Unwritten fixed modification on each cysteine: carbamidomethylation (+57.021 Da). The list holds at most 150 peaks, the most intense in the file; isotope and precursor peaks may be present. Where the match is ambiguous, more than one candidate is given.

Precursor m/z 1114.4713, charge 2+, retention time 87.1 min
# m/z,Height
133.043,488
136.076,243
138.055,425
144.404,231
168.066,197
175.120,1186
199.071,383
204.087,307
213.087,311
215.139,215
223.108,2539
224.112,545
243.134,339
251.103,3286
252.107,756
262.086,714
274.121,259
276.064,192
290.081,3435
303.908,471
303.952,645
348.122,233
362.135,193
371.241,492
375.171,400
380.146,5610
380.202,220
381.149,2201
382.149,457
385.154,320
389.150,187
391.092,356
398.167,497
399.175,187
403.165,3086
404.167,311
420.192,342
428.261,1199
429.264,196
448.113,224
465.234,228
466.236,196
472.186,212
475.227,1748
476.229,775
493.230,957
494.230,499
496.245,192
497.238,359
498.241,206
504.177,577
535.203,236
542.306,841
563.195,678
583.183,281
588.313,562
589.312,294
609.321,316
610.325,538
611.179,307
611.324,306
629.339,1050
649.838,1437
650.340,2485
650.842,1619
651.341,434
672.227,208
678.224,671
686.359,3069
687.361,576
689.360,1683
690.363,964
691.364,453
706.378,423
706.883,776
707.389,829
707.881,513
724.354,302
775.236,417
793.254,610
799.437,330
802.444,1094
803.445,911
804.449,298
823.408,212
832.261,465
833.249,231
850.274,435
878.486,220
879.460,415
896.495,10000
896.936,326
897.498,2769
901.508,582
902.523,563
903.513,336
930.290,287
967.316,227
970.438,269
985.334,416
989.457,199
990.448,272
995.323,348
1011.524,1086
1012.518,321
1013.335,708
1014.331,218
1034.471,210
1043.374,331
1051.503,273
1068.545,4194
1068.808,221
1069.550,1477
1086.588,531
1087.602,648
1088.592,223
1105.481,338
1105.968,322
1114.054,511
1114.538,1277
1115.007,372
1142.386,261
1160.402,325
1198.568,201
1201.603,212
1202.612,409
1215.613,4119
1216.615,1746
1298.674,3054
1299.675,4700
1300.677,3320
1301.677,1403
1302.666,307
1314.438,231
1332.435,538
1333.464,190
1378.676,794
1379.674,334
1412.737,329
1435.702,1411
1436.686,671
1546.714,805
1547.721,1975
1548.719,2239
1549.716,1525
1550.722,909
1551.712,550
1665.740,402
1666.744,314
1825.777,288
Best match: CELCDDGYFGDPLGSNGPVR (almost certain)
Elemental formula: C93H138N26O34S2 | Calculated monoisotopic mass: 2226.9310 Da | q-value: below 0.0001 | Protein match: Laminin subunit gamma-1 (Lamc1, P02468) | Protein positions: 802-821 | Protein's organism: Mus musculus | Residues the ladder does not order: P18-V19
Explained peaks: a1 (133.043); imm Y (136.076); y1 (175.120); int(DP) (213.087); int(EL-CO) (215.139); int(EL) (243.134); a2 (262.086); int(LC) (274.121); int(CD) (276.064); b2 (290.081); y3 (371.241); a3 (375.171); b3-H2O (385.154); int(LCD) (389.150); int(CDD) (391.092); b3 (403.165); b3 M+1 (404.167); y4 (428.261); y4 M+1 (429.264); int(CDDG) (448.113); int(LCDD) (504.177); a4 (535.203); y5 (542.306); b4 (563.195); y6 (629.339); b5 (678.224); y7 (686.359); y7 M+1 (687.361); b6-H2O (775.236); b6 (793.254); y8 (799.437); b7-H2O (832.261); b7 (850.274); y9-H2O (878.486); y9-NH3 (879.460); y9 (896.495); y9 M+1 (897.498); a8 (985.334); b8-H2O (995.323); y10 (1011.524); y10 M+1 (1012.518); b8 (1013.335); b8 M+1 (1014.331); y19++ (1034.471); y11 (1068.545); y11 M+1 (1069.550); parent-H2O++ (1105.481); parent-NH3++ (1105.968); b9-H2O (1142.386); b9 (1160.402); y12 (1215.613); y12 M+1 (1216.615); b11-H2O (1314.438); b11 (1332.435); y13 (1378.676); y13 M+1 (1379.674); y14 (1435.702); y16 (1665.740); y16 M+1 (1666.744); y17 (1825.777)

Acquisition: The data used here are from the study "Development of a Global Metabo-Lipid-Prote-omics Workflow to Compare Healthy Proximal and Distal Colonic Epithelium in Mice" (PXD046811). Taxon: Mus musculus. Recorded for this sample: genotype: wild type; health: healthy. For digestion, trypsin was used. The instrument was Q Exactive HF-X, and the fragmentation method was HCD.